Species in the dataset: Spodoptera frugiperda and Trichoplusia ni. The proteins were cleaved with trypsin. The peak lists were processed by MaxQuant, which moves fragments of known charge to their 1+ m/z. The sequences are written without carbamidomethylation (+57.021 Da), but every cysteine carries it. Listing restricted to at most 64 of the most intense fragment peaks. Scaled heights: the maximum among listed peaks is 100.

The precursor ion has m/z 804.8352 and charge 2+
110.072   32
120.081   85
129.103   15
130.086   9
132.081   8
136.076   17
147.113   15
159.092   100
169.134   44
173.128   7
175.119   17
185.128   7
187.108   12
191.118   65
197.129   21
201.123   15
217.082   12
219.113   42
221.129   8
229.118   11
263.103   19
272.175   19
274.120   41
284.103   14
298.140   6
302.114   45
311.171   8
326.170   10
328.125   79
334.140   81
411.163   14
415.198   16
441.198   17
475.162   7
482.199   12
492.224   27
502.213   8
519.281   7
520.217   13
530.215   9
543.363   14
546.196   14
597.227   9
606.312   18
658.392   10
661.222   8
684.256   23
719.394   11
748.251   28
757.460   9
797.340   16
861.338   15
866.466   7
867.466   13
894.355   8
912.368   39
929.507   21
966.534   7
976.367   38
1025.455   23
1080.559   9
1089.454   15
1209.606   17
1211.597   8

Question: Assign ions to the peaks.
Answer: {"H immonium": 110.07, "F immonium": 120.08, "W immonium": 159.09, "IS-CO internal": 173.13, "a2+": 191.12, "IS internal": 201.12, "b2+": 219.11, "ID internal": 229.12, "FD internal": 263.10, "DW-CO internal": 274.12, "DW internal": 302.11, "y3+": 328.13, "b3+": 334.14, "y4-CH4SO+": 411.16, "DWI internal": 415.20, "y4+": 475.16, "y5-CH4SO+": 482.20, "a4+": 492.22, "b4-H2O+": 502.21, "b4+": 520.22, "y5+": 546.20, "y6-CH4SO+": 597.23, "y6+": 661.22, "y7-CH4SO+": 684.26, "y7+": 748.25, "y8-CH4SO+": 797.34, "y8+": 861.34, "y9-CH4SO+": 912.37, "y9+": 976.37, "y10-CH4SO+": 1025.46, "y10+": 1089.45}

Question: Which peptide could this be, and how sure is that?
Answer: AFDWIDISDAM[Oxidation]HGD
Posterior probability: 0.99